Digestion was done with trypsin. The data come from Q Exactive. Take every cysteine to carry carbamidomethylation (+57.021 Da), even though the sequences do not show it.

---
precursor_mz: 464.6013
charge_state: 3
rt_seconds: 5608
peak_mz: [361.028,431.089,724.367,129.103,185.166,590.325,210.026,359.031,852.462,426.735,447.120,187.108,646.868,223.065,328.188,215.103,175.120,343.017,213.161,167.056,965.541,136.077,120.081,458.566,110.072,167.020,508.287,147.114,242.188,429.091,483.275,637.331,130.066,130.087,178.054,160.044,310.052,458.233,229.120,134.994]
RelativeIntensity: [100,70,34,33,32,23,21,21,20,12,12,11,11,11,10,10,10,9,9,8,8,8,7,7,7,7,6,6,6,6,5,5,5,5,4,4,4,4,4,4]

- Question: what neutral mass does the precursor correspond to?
  Using (m/z − 1.00728) × 3, the mass is 1390.782 Da.

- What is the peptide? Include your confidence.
  VLDVLKSEGYIR
How sure: 99%
Runners-up: n/a

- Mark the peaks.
  136.08 is imm(Y), 175.12 is y1, 185.17 is a2, 213.16 is b2, 328.19 is b3, 426.74 is y7++, 483.28 is y8++, 508.29 is y4, 590.33 is y10++, 637.33 is y5, 646.87 is y11++, 724.37 is y6, 852.46 is y7, 965.54 is y8

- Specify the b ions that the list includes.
  b2 and b3.

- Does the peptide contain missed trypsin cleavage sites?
  Missed cleavage count: 1; located after K6.